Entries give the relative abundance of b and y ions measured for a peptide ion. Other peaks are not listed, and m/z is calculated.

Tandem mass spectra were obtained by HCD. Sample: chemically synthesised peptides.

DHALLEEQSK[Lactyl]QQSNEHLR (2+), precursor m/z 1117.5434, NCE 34
175.119	150	y1
253.093	616	b2
288.203	58	y2
324.130	999	b3
425.262	134	y3
437.214	503	b4
550.298	207	b5
554.305	45	y4
668.347	53	y5
679.341	143	b6
755.379	141	y6
808.384	94	b7
883.438	143	y7
936.442	44	b8
991.500	19	y16^2
1011.497	146	y8
1023.474	32	b9
1060.030	41	y17^2
1211.613	108	y9
1223.590	19	b10
1298.645	249	y10
1351.649	35	b11
1426.703	173	y11
1479.707	14	b12
1555.746	201	y12
1566.739	18	b13
1684.789	211	y13
1797.873	150	y14
1910.957	63	y15
1946.884	12	b16
1981.994	36	y16

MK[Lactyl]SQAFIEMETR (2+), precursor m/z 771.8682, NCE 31
175.119	124	y1
276.167	224	y2
332.164	680	b2
405.209	76	y3
419.196	194	b3
536.250	135	y4
547.254	50	b4
606.290	2	y10^2
618.292	71	b5
634.289	3	b10^2
665.292	224	y5
706.348	19	y11^2
765.360	13	b6
778.376	237	y6
878.444	3	b7
925.445	400	y7
996.482	384	y8
1007.487	16	b8
1124.541	225	y9
1211.573	999	y10
1411.689	20	y11

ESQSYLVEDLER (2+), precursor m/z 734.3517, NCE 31
175.119	427	y1
217.082	115	b2
304.162	124	y2
345.140	160	b3
417.246	329	y3
432.173	118	b4
437.237	30	y7^2
532.273	204	y4
595.236	37	b5
661.315	686	y5
669.830	7	y11^2
708.320	35	b6
760.384	999	y6
807.388	23	b7
873.468	973	y7
1036.531	479	y8
1051.458	5	b9
1123.563	459	y9
1251.622	72	y10
1338.654	16	y11

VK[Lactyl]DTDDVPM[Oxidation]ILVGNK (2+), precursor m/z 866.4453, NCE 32
147.113	372	y1
300.192	999	b2
318.177	799	y3
415.219	514	b3
417.246	494	y4
423.198	21	b7^2
516.266	22	b4
530.330	412	y5
631.293	148	b5
643.414	35	y6
658.326	18	b11^2
736.371	90	b13^2
790.449	129	y7
887.502	430	y8
942.441	37	b8
986.570	126	y9
1089.477	68	b9
1101.597	32	y10
1216.624	45	y11
1315.645	28	b11
1317.672	25	y12
1432.699	98	y13

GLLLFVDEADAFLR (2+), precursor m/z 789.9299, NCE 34
171.113	228	b2
175.119	124	y1
284.197	690	b3
288.203	41	y2
397.281	92	b4
435.271	48	y3
506.309	400	y4
518.259	4	y9^2
544.349	30	b5
621.336	92	y5
643.418	7	b6
692.373	179	y6
821.415	349	y7
936.442	720	y8
1035.510	790	y9
1182.579	999	y10
1295.663	279	y11
1408.747	33	y12

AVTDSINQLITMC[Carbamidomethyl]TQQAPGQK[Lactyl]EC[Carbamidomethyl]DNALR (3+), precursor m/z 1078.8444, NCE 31
171.113	668	b2
175.119	999	y1
272.160	143	b3
288.203	603	y2
359.240	337	y3
387.187	254	b4
473.283	921	y4
474.219	496	b5
587.304	377	b6
588.310	493	y5
631.793	101	y10^2
701.346	286	b7
829.405	693	b8
942.489	957	b9
1055.573	640	b10
1156.621	340	b11
1205.558	17	y9
1262.579	164	y10
1287.661	132	b12
1381.625	15	b24^2
1424.673	24	y24^2
1430.669	20	y12
1582.245	15	y27^2

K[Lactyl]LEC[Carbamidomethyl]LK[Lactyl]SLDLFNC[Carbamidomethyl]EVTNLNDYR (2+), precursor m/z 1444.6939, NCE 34
175.119	249	y1
314.207	369	b2
338.182	999	y2
443.250	336	b3
453.209	107	y3
567.252	183	y4
680.336	127	y5
794.379	155	y6
895.427	466	y7
994.495	155	y8
1123.538	111	y9

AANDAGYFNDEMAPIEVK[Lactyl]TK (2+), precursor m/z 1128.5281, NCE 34
147.113	196	y1
248.160	180	y2
372.151	196	b4
448.277	633	y3
500.210	143	b6
547.345	294	y4
676.388	381	y5
886.524	999	y7
957.562	297	y8

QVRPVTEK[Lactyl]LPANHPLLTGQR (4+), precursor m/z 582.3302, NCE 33
175.119	199	y1
228.134	19	b2
360.199	59	y3
384.235	26	b3
392.737	120	y7^2
401.891	65	y11^3
461.247	113	y4
505.785	53	b8^2
506.291	33	y13^3
518.288	56	y9^2
553.807	91	y10^2
574.331	192	y5
580.357	85	b5
602.333	999	y11^2
646.372	27	b11^2
658.875	169	y12^2
681.404	44	b6
687.415	78	y6
700.396	16	y18^3
733.418	12	y19^3
758.933	22	y13^2
784.468	886	y7
810.447	366	b7
921.526	85	y8
1010.563	233	b8
1012.568	12	b18^2
1035.569	44	y9
1106.607	63	y10
1123.647	45	b9
1203.659	80	y11

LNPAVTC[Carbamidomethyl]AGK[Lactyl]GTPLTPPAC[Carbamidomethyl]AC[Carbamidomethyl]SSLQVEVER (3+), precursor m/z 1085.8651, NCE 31
175.119	999	y1
202.119	21	y3^2
228.134	710	b2
304.162	472	y2
325.187	185	b3
380.203	22	y6^2
396.224	686	b4
403.230	502	y3
495.293	734	b5
532.273	479	y4
603.793	156	y10^2
631.341	194	y5
756.371	83	b7
759.400	295	y6
803.372	33	y14^2
872.484	325	y7
884.429	682	b9
959.516	59	y8
989.990	108	b19^2
1046.548	387	y9
1058.014	51	y19^2
1084.546	13	b10
1105.524	96	b21^2
1141.567	361	b11
1313.127	62	b25^2
1339.667	42	b13
1427.183	77	b27^2
1466.204	15	y27^2
1476.717	49	b28^2